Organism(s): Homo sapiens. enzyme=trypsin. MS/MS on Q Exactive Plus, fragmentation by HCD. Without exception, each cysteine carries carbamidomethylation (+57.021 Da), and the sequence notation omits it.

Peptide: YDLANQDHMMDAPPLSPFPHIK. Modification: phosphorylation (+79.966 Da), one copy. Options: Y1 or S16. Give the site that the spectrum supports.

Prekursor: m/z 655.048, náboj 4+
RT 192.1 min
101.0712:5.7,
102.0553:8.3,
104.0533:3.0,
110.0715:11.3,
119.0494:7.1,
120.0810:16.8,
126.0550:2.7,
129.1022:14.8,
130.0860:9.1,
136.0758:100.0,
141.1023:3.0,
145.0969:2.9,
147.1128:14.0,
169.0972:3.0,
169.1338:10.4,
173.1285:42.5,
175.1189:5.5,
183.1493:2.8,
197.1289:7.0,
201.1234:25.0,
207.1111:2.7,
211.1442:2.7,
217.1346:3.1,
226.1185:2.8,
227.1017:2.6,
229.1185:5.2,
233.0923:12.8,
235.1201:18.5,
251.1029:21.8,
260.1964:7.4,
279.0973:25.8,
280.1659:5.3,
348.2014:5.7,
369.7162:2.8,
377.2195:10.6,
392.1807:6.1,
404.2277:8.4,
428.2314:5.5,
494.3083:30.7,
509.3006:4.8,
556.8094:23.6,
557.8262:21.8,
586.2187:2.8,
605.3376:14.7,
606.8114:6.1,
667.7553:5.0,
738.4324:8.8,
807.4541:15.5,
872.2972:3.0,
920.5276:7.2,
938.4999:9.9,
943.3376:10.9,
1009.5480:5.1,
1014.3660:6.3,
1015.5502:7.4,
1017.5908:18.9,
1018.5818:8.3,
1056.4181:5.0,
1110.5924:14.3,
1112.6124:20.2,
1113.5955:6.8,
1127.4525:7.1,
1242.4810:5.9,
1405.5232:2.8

Supporting ion data: b2 at 279.0973, b3 at 392.1807 and y10++ at 606.8114. Fit: S16, not Y1. The position is S16, as in YDLANQDHMMDAPPLS[+79.9663]PFPHIK.

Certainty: 99%
Peak annotations:
y1 147.11
y2 260.20
y4 494.31
y6 738.43
y6++ 369.72
y10++ 606.81
b2 279.10
b3 392.18
b11++ 667.76
y1-H2O 129.10
y1-NH3 130.09
y7-H3PO4 807.45
y7-H3PO4++ 404.23
y8-H3PO4 920.53
y9-H3PO4 1017.59
y9-H3PO4++ 509.30
y10-H3PO4++ 557.83
a2 251.10
AP-CO internal 141.10
AP internal 169.10
PL-CO internal 183.15
DL-CO internal 201.12
PL internal 211.14
DL internal 229.12
PH internal 235.12
PHI internal 348.20
imm(Q) 101.07
imm(M) 104.05
imm(H) 110.07
imm(F) 120.08
imm(Y) 136.08